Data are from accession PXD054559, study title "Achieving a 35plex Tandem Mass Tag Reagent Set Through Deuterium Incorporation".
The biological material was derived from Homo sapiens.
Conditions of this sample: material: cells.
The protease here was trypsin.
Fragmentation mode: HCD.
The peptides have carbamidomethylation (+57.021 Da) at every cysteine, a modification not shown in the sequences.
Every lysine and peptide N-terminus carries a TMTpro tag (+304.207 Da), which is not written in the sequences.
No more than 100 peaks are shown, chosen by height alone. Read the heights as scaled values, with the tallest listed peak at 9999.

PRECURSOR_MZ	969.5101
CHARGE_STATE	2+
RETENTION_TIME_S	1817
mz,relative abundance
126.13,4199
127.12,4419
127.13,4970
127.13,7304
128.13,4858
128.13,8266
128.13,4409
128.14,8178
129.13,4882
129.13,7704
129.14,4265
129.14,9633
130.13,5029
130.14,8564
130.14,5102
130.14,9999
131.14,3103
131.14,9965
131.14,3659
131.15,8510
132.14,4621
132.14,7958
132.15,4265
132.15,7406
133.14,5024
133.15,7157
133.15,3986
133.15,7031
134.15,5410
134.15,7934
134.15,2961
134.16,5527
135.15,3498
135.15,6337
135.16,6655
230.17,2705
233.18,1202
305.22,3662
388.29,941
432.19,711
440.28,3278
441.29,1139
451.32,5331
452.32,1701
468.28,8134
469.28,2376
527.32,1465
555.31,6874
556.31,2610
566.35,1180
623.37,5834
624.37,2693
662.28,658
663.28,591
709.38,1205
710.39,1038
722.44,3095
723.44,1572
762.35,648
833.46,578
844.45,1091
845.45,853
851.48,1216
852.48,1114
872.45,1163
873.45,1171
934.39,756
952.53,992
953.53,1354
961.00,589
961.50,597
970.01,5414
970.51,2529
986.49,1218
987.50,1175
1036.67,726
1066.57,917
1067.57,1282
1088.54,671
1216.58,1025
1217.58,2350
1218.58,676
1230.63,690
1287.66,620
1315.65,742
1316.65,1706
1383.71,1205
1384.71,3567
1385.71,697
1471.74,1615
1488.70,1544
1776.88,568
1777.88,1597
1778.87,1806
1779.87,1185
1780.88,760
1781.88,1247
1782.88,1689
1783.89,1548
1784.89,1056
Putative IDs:
  YSPGYNTEVGDK [near certain]
Molecular formula: C74[13C]14H134N16[15N]4O28 | Monoisotopic mass: 1937.0028 Da | Error: +1.5 ppm | Explained intensity: 87% | Bonds covered: 10 of 11 | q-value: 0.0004 | Species: Homo sapiens | Measured neutral mass: 1937.006 Da | Order not shown by the fragments: P3-G4
Assigned peaks: 126.13: reporter, 127.12: reporter, 127.13: reporter, 127.13: reporter, 128.13: reporter, 128.13: reporter, 128.13: reporter, 128.14: reporter, 129.13: reporter, 129.13: reporter, 129.14: reporter, 129.14: reporter, 130.13: reporter, 130.14: reporter, 130.14: reporter, 130.14: reporter, 131.14: reporter, 131.14: reporter, 131.14: reporter, 131.15: reporter, 132.14: reporter, 132.14: reporter, 132.15: reporter, 132.15: reporter, 133.14: reporter, 133.15: reporter, 133.15: reporter, 133.15: reporter, 134.15: reporter, 134.15: reporter, 134.15: reporter, 134.16: reporter, 135.15: reporter, 135.15: reporter, 135.16: reporter, 305.22: intact tag, 432.19: int(PGYN), 440.28: a1, 441.29: a1 isotope, 451.32: y1, 452.32: y1 isotope, 468.28: b1, 469.28: b1 isotope, 527.32: a2, 555.31: b2, 556.31: b2 isotope, 566.35: y2, 623.37: y3, 624.37: y3 isotope, 662.28: int(PGYNTE), 709.38: b4, 710.39: b4 isotope, 722.44: y4, 723.44: y4 isotope, 833.46: y5-H2O, 844.45: a5, 845.45: a5 isotope, 851.48: y5, 852.48: y5 isotope, 872.45: b5, 873.45: b5 isotope, 952.53: y6, 961.00: precursor-NH3++, 961.50: precursor-NH3++ isotope, 986.49: b6, 987.50: b6 isotope, 1066.57: y7, 1216.58: b8, 1287.66: a9, 1315.65: b9, 1383.71: y10